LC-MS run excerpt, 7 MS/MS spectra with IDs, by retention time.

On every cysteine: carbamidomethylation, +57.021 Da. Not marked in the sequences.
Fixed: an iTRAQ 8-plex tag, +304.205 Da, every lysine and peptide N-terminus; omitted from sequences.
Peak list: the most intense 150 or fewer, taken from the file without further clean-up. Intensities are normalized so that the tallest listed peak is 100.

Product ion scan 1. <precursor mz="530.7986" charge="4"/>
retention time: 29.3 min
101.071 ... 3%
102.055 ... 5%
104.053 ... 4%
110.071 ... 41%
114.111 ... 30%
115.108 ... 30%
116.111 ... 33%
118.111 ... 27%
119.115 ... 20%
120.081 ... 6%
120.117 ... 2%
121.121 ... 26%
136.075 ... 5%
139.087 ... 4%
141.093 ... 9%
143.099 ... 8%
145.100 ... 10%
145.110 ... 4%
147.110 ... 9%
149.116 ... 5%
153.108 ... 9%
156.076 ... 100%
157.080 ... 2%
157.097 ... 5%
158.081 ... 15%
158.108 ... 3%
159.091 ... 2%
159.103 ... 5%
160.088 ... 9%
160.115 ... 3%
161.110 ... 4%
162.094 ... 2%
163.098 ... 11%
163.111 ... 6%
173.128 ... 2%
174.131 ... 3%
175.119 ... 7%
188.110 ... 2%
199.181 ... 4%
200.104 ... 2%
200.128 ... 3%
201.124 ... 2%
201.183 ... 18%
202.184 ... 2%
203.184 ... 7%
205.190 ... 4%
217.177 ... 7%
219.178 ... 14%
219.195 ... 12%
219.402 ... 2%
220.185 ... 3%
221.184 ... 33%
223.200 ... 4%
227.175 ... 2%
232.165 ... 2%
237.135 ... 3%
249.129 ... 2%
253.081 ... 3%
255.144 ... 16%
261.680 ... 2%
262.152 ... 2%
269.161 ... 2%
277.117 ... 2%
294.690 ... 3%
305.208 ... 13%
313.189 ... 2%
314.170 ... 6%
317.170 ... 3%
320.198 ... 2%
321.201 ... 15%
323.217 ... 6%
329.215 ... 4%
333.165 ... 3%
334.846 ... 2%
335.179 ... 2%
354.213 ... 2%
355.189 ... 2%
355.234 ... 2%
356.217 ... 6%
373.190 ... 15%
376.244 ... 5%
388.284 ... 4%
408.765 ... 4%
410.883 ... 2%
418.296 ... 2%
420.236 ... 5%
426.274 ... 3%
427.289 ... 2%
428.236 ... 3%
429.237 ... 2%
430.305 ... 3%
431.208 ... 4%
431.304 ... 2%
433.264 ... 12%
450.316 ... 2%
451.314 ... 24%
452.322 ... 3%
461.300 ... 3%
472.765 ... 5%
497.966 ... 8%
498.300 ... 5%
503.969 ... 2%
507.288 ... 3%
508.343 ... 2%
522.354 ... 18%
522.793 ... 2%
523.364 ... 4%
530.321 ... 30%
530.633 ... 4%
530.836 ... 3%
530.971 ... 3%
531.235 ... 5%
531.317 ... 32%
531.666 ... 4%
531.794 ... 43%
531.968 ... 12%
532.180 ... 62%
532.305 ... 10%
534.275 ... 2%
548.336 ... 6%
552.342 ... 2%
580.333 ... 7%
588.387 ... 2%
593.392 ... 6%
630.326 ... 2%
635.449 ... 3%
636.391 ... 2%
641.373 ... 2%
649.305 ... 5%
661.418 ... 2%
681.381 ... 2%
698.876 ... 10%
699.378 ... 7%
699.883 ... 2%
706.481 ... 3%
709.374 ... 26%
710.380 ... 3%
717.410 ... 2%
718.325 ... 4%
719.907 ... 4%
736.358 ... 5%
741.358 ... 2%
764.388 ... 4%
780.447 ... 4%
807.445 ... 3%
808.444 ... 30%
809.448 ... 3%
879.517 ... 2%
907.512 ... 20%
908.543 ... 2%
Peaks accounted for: 116.111 -> reporter | 115.108 -> reporter | 114.111 -> reporter | 118.111 -> reporter | 121.121 -> reporter | 451.314 -> y1 | 119.115 -> reporter | 522.354 -> y2 | 305.208 -> cleaved tag | 698.876 -> b7²⁺ | 699.378 -> b7²⁺ iso1 | 593.392 -> y3 | 420.236 -> b1 | 649.305 -> b3 | 764.388 -> b8²⁺ | 718.325 -> b4-H2O | 104.053 -> Imm-M | 452.322 -> y1 iso1 | 534.275 -> b2 | 641.373 -> b6²⁺ | 120.117 -> reporter | 699.883 -> b7²⁺ iso2 | 261.680 -> y2²⁺ | 636.391 -> y6²⁺
Peptide candidates:
#1 DNDSLKDMAAK (0.90)
Modified residues: only the fixed ones; Calculated mass: 2119.1711 Da; Precursor error: -2.7 ppm; From protein: Saccharopine dehydrogenase NADP binding domain-containing protein (C7M84_001199, A0A3R7PR69); Taxon: Penaeus vannamei

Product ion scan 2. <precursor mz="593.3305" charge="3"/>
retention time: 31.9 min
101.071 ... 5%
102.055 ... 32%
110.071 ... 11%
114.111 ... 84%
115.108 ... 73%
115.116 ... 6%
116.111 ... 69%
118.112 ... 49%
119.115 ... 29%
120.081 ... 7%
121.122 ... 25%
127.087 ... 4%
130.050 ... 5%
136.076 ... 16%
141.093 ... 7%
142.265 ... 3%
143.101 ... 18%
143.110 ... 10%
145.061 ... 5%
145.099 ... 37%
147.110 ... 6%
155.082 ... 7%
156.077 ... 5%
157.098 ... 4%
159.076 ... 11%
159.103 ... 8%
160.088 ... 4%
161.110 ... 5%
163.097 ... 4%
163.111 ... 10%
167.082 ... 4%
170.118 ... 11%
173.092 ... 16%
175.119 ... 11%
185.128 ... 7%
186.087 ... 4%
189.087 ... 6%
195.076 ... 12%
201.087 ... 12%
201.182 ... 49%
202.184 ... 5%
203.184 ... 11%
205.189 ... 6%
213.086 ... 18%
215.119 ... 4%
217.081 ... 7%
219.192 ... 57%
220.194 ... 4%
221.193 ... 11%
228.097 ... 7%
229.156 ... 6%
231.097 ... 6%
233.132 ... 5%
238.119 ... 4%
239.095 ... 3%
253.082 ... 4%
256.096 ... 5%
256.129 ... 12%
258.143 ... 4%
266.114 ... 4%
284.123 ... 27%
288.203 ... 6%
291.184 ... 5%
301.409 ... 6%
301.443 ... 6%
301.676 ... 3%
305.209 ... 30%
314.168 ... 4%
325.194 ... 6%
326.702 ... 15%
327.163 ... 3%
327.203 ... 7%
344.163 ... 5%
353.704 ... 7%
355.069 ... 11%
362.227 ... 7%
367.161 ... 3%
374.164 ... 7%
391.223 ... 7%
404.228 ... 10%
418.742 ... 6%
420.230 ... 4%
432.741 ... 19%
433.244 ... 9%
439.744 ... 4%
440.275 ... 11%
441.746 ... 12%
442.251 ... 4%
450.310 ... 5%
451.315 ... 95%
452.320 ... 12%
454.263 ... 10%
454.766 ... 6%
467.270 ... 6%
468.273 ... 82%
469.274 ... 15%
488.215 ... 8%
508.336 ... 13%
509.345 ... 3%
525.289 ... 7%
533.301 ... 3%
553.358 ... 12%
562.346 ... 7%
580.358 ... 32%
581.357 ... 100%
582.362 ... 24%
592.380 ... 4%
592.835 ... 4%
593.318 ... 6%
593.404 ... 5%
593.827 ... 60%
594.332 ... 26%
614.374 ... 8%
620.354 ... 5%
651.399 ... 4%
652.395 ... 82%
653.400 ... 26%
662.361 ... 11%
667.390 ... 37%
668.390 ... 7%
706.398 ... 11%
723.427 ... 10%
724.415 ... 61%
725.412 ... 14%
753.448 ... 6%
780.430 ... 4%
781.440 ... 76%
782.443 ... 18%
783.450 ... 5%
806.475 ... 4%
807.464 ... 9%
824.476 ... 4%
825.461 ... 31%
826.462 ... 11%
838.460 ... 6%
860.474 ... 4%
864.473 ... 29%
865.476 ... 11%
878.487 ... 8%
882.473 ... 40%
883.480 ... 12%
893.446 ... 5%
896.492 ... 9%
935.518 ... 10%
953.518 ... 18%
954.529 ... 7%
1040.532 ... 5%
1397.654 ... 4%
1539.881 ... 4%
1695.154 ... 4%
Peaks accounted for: 581.357 -> b2 | 451.315 -> y1 | 114.111 -> reporter | 468.273 -> b1 | 652.395 -> b3 | 781.440 -> b4 | 115.108 -> reporter | 116.111 -> reporter | 724.415 -> y4 | 118.112 -> reporter | 882.473 -> b5 | 667.390 -> y3 | 102.055 -> Imm-E | 580.358 -> y2 | 825.461 -> y5 | 305.209 -> cleaved tag | 864.473 -> b5-H2O | 119.115 -> reporter | 653.400 -> b3 iso1 | 121.122 -> reporter | 582.362 -> b2 iso1 | 953.518 -> b6 | 782.443 -> b4 iso1 | 213.086 -> int ET-H2O | 136.076 -> Imm-Y | 173.092 -> int TA | 469.274 -> b1 iso1 | 725.412 -> y4 iso1 | 883.480 -> b5 iso1 | 452.320 -> y1 iso1 | 553.358 -> a2 | 201.087 -> int AE | 826.462 -> y5 iso1 | 706.398 -> y4-H2O | 440.275 -> a1 | 159.076 -> int TG | 865.476 -> b5-H2O iso1 | 404.228 -> y5-H2O²⁺ | 935.518 -> b6-H2O | 896.492 -> y6 | 878.487 -> y6-H2O | 353.704 -> y4-H2O²⁺ | 217.081 -> int SE | 668.390 -> y3 iso1 | 562.346 -> y2-H2O | 155.082 -> int TA-H2O | 185.128 -> int LA | 954.529 -> b6 iso1 | 231.097 -> int ET | 325.194 -> y3-H2O²⁺ | 115.116 -> reporter | 189.087 -> int SE-CO | 145.061 -> int GS | 783.450 -> b4 iso2 | 439.744 -> y6-H2O²⁺ | 314.168 -> int LAE
Peptide candidates:
#1 YLAETATGSEK (0.99)
Modified residues: only the fixed ones; Calculated mass: 1776.9719 Da; Precursor error: -1.3 ppm; From protein: 14-3-3 epsilon-like transcript variant 2 (H8YRY7); Taxon: Penaeus vannamei

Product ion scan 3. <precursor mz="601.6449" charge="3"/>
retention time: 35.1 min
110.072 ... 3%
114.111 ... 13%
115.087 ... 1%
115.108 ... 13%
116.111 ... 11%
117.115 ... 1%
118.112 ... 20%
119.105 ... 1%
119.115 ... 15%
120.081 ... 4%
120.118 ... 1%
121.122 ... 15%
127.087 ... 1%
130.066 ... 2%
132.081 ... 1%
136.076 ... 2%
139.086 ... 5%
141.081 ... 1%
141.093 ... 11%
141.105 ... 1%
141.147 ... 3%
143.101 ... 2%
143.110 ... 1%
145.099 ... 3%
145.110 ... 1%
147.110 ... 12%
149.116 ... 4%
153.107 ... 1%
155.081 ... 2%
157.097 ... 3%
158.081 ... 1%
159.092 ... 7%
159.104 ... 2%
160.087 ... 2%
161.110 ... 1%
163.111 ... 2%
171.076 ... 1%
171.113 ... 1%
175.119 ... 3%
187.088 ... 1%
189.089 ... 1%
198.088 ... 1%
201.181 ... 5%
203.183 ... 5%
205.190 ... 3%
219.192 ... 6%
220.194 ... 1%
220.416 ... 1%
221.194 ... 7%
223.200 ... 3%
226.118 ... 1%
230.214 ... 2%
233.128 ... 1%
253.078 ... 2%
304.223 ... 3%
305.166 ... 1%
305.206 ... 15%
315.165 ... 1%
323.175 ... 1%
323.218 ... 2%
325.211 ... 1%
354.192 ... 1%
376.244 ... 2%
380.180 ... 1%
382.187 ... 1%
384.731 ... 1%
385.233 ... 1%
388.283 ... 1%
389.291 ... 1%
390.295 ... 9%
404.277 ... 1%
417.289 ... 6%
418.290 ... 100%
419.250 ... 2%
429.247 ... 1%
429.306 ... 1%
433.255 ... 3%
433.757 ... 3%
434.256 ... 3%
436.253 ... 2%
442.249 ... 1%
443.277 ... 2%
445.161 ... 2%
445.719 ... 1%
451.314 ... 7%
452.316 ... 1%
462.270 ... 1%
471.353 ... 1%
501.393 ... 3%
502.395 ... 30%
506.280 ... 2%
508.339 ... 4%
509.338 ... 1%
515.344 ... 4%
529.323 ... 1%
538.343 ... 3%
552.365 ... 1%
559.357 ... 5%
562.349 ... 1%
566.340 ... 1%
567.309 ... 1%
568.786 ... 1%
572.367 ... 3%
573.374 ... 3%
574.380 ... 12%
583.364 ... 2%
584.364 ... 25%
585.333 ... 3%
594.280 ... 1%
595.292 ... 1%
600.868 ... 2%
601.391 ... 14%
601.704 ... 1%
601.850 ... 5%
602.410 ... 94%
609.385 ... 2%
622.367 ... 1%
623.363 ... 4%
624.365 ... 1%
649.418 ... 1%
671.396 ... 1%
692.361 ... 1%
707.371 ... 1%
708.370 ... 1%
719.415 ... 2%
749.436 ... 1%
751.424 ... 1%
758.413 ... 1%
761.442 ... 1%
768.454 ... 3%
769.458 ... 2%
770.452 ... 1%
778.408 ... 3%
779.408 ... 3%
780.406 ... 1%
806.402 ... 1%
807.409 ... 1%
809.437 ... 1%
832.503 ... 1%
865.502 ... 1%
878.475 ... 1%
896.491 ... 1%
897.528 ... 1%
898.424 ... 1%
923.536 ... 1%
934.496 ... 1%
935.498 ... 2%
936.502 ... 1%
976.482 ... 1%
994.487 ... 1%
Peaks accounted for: 118.112 -> reporter | 119.115 -> reporter | 121.122 -> reporter | 114.111 -> reporter | 115.108 -> reporter | 116.111 -> reporter | 451.314 -> y1 | 159.092 -> Imm-W | 623.363 -> y3 | 778.408 -> a4 | 779.408 -> a4 iso1 | 506.280 -> b2 | 419.250 -> b1 | 809.437 -> y4 | 452.316 -> y1 iso1 | 624.365 -> y3 iso1 | 976.482 -> b6-H2O | 780.406 -> a4 iso2 | 566.340 -> y2 | 119.105 -> reporter | 994.487 -> b6 | 806.402 -> b4 | 117.115 -> reporter | 692.361 -> b3 | 120.118 -> reporter | 807.409 -> b4 iso1
Peptide candidates:
#1 NSWNTSWGDK (0.90)
Modified residues: only the fixed ones; Calculated mass: 1801.9209 Da; Precursor error: -4.4 ppm

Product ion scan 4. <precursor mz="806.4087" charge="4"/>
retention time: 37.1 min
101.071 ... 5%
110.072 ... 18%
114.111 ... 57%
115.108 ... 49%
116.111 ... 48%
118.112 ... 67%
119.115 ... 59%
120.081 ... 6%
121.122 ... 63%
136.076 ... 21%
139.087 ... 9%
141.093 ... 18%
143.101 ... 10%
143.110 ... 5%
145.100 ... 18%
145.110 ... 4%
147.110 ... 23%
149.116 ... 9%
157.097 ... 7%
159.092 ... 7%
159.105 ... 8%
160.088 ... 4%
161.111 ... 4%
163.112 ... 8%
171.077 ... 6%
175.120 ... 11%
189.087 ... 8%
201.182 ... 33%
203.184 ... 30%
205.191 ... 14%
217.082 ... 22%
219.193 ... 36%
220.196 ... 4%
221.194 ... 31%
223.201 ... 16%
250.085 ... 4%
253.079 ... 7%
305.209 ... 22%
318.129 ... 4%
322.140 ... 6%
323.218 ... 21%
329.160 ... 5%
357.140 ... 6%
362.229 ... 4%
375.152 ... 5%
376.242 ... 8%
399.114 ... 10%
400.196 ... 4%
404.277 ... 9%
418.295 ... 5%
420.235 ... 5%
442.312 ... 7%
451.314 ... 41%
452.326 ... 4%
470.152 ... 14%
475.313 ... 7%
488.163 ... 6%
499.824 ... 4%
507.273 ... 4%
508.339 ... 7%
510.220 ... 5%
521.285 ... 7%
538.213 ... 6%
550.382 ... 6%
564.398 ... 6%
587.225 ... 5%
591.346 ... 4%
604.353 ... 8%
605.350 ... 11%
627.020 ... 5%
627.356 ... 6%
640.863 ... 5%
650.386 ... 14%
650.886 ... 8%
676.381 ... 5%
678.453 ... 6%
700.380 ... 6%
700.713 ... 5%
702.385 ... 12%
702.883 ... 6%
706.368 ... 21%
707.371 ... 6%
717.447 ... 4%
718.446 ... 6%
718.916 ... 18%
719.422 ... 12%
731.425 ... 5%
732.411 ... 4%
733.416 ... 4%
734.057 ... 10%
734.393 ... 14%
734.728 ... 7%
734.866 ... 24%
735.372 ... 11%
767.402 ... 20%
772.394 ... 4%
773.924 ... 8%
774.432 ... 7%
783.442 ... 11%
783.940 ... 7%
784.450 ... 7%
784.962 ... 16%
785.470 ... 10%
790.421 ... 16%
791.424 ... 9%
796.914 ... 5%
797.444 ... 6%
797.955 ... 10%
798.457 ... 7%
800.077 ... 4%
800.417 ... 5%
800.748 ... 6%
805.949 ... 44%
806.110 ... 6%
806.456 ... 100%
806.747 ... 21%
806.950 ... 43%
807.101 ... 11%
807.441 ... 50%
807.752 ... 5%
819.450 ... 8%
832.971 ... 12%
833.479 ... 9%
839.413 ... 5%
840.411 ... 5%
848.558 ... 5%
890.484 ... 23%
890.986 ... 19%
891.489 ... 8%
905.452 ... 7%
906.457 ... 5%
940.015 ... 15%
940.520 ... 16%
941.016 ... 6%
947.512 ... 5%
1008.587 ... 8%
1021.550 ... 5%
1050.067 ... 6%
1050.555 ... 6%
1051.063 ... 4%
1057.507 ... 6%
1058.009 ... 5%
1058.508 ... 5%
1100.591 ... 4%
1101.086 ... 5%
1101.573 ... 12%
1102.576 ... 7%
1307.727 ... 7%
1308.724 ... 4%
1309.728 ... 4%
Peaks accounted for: 118.112 -> reporter | 121.122 -> reporter | 119.115 -> reporter | 114.111 -> reporter | 115.108 -> reporter | 116.111 -> reporter | 706.368 -> b4 | 136.076 -> Imm-Y | 790.421 -> y7 | 1101.573 -> y10 | 175.120 -> y1 | 791.424 -> y7 iso1 | 819.450 -> b5 | 1102.576 -> y10 iso1 | 521.285 -> b2 | 905.452 -> y8 | 707.371 -> b4 iso1 | 947.512 -> b6 | 101.071 -> Imm-Q | 906.457 -> y8 iso1
Peptide candidates:
#1 TDGQLQM[Oxidation]YDTTKDPVDGPYNIAR (0.90)
Modified residues: oxidation on M7; Calculated mass: 3221.6124 Da; Precursor error: -2.1 ppm; From protein: VCBS repeat-containing protein (C7M84_000902, A0A423TV81); Taxon: Penaeus vannamei

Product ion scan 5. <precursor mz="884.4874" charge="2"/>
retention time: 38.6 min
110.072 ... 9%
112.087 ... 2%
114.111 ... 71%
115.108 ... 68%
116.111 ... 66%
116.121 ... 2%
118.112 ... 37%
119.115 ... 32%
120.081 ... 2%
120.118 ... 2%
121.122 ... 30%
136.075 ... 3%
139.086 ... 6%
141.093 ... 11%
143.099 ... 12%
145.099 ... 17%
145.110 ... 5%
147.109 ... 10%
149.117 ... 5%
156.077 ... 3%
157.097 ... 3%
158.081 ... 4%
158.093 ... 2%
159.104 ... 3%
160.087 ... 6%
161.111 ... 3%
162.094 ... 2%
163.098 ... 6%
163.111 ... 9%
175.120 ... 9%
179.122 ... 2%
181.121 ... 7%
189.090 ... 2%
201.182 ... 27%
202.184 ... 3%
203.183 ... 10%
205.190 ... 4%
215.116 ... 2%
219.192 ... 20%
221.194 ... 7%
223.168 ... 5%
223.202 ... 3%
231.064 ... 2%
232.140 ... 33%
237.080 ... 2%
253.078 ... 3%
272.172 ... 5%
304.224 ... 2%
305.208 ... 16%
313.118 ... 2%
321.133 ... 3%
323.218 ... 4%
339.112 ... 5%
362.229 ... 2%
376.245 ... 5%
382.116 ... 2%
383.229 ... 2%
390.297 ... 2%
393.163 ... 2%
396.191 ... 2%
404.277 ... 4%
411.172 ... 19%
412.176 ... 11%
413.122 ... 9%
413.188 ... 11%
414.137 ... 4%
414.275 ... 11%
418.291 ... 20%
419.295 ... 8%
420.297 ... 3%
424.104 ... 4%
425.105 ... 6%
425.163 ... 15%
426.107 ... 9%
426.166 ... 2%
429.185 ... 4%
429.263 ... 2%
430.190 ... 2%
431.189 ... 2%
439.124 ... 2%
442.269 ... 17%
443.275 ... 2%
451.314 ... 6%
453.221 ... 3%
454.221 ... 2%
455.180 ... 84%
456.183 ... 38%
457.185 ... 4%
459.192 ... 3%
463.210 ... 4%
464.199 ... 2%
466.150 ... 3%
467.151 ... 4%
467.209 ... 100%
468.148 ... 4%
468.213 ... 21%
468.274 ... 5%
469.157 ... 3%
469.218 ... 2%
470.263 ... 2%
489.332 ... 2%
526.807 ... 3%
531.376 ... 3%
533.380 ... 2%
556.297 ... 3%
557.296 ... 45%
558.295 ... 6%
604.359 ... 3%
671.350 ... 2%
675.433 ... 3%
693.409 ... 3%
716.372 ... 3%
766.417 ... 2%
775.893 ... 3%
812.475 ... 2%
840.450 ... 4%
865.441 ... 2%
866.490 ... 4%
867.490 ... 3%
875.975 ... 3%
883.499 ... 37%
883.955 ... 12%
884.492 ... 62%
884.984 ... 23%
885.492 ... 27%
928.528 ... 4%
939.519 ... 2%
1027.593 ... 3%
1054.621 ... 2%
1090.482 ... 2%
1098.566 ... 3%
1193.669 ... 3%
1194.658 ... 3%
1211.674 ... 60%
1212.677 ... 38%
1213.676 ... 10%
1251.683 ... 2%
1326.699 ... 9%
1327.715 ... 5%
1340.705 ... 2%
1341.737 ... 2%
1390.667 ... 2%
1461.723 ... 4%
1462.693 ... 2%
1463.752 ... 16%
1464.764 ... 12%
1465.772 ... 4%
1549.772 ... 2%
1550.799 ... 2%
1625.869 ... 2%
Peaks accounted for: 114.111 -> reporter | 115.108 -> reporter | 116.111 -> reporter | 1211.674 -> y12 | 557.296 -> b2 | 1212.677 -> y12 iso1 | 118.112 -> reporter | 232.140 -> y2 | 119.115 -> reporter | 121.122 -> reporter | 442.269 -> b1 | 414.275 -> a1 | 1213.676 -> y12 iso2 | 110.072 -> Imm-H | 1326.699 -> y13 | 175.120 -> y1 | 558.295 -> b2 iso1 | 840.450 -> b5 | 928.528 -> y9 | 716.372 -> y7 | 1194.658 -> y12-NH3 | 875.975 -> parent-NH3²⁺ | 1027.593 -> y10 | 1193.669 -> y12-H2O | 526.807 -> b7²⁺ | 120.118 -> reporter | 158.093 -> y1-NH3 | 939.519 -> b6 | 215.116 -> y2-NH3 | 443.275 -> b1 iso1 | 112.087 -> Imm-R-NH3 | 383.229 -> int PSVV | 1251.683 -> b9 | 116.121 -> reporter
Peptide candidates:
#1 HDPSVVLAQLGDGR (0.99)
Modified residues: only the fixed ones; Calculated mass: 1766.9582 Da; Precursor error: +1.2 ppm; From protein: Ribosome assembly protein 1 (C7M84_021955, A0A423U807); Taxon: Penaeus vannamei

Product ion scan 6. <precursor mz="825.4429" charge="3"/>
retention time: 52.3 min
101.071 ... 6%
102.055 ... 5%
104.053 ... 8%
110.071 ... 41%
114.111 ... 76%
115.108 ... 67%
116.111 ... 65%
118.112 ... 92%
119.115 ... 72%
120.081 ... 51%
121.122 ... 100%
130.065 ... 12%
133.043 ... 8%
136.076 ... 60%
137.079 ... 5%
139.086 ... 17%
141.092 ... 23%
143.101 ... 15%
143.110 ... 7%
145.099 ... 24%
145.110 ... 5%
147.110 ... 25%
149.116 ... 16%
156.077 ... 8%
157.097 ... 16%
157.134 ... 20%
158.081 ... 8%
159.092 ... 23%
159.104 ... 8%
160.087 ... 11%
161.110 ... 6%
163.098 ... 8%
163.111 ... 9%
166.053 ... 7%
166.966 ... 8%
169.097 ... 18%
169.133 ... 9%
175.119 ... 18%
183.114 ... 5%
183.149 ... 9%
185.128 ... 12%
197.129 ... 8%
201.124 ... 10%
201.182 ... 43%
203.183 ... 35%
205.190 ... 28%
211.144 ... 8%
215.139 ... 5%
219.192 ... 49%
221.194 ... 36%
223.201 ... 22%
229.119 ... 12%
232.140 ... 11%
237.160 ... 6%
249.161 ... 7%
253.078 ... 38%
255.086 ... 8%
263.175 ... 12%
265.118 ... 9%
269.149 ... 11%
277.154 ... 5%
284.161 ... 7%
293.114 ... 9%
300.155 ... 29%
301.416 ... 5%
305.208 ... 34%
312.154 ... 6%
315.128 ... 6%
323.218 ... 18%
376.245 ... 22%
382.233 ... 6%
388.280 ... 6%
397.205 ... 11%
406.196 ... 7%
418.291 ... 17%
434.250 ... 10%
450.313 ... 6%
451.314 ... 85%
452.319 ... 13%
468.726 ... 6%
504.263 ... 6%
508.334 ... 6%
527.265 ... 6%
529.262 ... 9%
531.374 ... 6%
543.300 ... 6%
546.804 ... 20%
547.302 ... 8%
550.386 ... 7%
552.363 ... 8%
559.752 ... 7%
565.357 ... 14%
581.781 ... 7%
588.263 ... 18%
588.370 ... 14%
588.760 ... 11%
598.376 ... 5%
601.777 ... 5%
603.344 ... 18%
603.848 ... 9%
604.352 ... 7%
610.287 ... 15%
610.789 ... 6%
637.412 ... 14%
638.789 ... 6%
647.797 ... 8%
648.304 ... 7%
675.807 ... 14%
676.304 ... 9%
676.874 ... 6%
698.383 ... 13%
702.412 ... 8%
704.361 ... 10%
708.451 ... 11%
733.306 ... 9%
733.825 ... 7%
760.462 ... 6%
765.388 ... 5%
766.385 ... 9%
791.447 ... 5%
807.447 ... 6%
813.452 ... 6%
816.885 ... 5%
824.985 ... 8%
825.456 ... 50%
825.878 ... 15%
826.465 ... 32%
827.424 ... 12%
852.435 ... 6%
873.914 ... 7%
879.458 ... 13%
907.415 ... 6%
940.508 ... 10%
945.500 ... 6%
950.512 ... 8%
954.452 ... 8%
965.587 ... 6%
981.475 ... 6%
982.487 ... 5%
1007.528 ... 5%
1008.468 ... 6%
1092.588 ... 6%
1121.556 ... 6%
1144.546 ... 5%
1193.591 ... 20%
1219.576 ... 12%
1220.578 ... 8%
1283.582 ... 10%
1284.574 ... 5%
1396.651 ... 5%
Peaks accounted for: 121.122 -> reporter | 118.112 -> reporter | 451.314 -> y1 | 114.111 -> reporter | 119.115 -> reporter | 115.108 -> reporter | 116.111 -> reporter | 305.208 -> cleaved tag | 376.245 -> b1 | 637.412 -> y3 | 452.319 -> y1 iso1 | 708.451 -> y4 | 1283.582 -> b9 | 954.452 -> b6 | 702.412 -> y11-H2O²⁺ | 104.053 -> Imm-M | 550.386 -> y2 | 965.587 -> y7 | 1284.574 -> b9 iso1 | 1396.651 -> b10 | 102.055 -> Imm-E
Peptide candidates:
#1 ATENSM[Oxidation]VDDLISGIASVK (0.90)
Modified residues: oxidation on M6; Calculated mass: 2473.3195 Da; Precursor error: -5.1 ppm; From protein: Putative ensconsin-like isoform X8 (C7M84_022776, A0A423U5T5); Taxon: Penaeus vannamei

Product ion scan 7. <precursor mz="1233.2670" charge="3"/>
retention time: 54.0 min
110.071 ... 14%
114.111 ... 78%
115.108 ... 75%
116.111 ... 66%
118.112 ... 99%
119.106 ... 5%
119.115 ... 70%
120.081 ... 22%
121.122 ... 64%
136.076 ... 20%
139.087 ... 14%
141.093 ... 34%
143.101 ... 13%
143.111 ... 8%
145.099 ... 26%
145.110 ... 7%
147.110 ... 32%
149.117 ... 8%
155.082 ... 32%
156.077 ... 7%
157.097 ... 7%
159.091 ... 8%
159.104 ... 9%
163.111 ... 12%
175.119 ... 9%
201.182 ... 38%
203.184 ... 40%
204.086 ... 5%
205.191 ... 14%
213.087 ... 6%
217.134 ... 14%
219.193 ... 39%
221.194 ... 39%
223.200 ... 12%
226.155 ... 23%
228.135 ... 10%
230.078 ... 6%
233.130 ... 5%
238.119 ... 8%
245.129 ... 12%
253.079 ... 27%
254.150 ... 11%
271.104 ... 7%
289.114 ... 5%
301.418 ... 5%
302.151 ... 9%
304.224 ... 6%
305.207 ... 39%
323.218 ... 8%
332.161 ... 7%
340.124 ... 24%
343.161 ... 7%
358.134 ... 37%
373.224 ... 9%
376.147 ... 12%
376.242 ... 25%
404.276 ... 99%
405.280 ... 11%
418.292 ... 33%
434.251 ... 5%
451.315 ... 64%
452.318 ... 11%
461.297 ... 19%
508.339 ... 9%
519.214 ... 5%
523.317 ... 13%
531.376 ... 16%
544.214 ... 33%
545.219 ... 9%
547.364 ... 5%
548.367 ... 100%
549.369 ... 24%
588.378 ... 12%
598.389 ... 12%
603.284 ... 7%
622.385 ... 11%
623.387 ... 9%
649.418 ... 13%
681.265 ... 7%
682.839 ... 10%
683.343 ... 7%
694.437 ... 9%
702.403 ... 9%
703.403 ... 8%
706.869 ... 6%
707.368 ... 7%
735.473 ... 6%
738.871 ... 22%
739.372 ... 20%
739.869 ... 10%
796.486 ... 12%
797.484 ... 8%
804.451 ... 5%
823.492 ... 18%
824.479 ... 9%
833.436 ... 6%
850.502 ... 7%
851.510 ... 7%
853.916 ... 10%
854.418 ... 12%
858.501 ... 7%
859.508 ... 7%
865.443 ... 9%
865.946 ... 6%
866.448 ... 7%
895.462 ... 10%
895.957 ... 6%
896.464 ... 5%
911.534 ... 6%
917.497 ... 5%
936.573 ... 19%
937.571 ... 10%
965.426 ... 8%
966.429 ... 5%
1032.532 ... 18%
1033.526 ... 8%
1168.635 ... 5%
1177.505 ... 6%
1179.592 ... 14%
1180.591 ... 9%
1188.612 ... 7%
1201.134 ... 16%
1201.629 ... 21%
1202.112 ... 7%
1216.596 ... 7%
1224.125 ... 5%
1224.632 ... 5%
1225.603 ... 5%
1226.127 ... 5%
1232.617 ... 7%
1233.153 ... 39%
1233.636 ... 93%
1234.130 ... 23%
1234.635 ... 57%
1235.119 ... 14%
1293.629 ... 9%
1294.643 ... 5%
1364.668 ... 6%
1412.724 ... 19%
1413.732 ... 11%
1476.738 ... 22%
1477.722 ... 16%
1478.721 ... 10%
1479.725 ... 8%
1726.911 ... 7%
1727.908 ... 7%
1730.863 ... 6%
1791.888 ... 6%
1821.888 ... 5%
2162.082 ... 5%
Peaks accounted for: 548.367 -> y2 | 404.276 -> b1 | 118.112 -> reporter | 114.111 -> reporter | 115.108 -> reporter | 119.115 -> reporter | 116.111 -> reporter | 121.122 -> reporter | 451.315 -> y1 | 549.369 -> y2 iso1 | 1476.738 -> y10 | 738.871 -> y10²⁺ | 739.372 -> y10²⁺ iso1 | 461.297 -> b2 | 1412.724 -> y10-CH4SO | 1032.532 -> b9 | 1179.592 -> b10 | 649.418 -> y3 | 796.486 -> y4 | 405.280 -> b1 iso1 | 452.318 -> y1 iso1 | 254.150 -> int PGV | 1413.732 -> y10-CH4SO iso1 | 739.869 -> y10²⁺ iso2 | 1293.629 -> b11 | 1180.591 -> b10 iso1 | 302.151 -> int FPG | 702.403 -> b5 | 865.443 -> y13²⁺ | 797.484 -> y4 iso1 | 703.403 -> b5 iso1 | 1033.526 -> b9 iso1 | 866.448 -> y13²⁺ iso2 | 343.161 -> int DNL | 332.161 -> int PFS | 707.368 -> y10-CH4SO²⁺ iso1 | 706.869 -> y10-CH4SO²⁺ | 833.436 -> y13-CH4SO²⁺ | 865.946 -> y13²⁺ iso1 | 1364.668 -> b12 | 917.497 -> b8 | 119.106 -> reporter | 1294.643 -> b11 iso1
Peptide candidates:
#1 VGPGSGGTDFNADNLDFPGVPFSSM[Oxidation]DFTPK (0.90)
Modified residues: oxidation on M25; Calculated mass: 3696.7868 Da; Precursor error: -2.0 ppm

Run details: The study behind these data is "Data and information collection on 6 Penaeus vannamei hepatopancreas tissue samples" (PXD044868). Sample from Penaeus vannamei. Sample conditions: material: hepatopancreas; treatment: white spot syndrome virus infection; time: 12 h post infection. The digestion used trypsin. The spectra were recorded on Q Exactive HF.